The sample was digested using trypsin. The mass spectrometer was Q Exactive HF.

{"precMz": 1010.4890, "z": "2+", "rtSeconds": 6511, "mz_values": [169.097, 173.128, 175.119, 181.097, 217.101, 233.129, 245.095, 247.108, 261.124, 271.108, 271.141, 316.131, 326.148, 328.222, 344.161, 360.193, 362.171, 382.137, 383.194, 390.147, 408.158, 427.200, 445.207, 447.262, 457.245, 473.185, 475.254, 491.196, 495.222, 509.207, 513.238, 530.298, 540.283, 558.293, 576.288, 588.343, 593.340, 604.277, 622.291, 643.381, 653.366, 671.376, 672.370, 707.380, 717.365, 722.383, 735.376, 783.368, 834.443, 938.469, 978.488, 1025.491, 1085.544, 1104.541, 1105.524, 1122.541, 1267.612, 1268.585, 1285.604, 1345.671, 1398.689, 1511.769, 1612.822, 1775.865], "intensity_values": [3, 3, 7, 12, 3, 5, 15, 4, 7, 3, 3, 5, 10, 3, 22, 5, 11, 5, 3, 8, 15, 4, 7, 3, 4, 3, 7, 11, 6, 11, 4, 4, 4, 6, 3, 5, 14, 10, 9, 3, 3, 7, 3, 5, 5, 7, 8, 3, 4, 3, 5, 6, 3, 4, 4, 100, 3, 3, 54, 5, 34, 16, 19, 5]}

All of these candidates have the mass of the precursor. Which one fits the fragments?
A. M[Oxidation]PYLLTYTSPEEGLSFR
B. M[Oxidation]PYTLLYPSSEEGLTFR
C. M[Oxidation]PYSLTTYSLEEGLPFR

Answer: B
b and y ions matched: 8 for A, 14 for B and 5 for C.

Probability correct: 0.99
Peaks accounted for:
| m/z | ion |
|---|---|
| 1122.54 | y10 |
| 1285.60 | y11 |
| 1398.69 | y12 |
| 344.16 | b3-CH4SO |
| 1612.82 | y14 |
| 1511.77 | y13 |
| 408.16 | b3 |
| 245.10 | b2 |
| 593.34 | y5 |
| 181.10 | b2-CH4SO |
| 491.20 | b4-H2O |
| 362.17 | int(PYT) |
| 509.21 | b4 |
| 604.28 | b5-H2O |
| 622.29 | b5 |
| 735.38 | b6 |
| 390.15 | b3-H2O |
| 671.38 | b6-CH4SO |
| 722.38 | y6 |
| 261.12 | int(PY) |
| 475.25 | int(PYTL) |
| 445.21 | b4-CH4SO |
| 175.12 | y1 |
| 558.29 | b5-CH4SO |
| 1025.49 | y9 |
| 588.34 | int(PYTLL) |
| 233.13 | int(PY-CO) |
| 707.38 | a6 |
| 978.49 | parent-CH4SO++ |
| 717.37 | b6-H2O |
| 1105.52 | y10-NH3 |
| 1104.54 | y10-H2O |
| 834.44 | b7-CH4SO |
| 328.22 | int(TLL) |
| 217.10 | a2 |
| 1268.59 | y11-NH3 |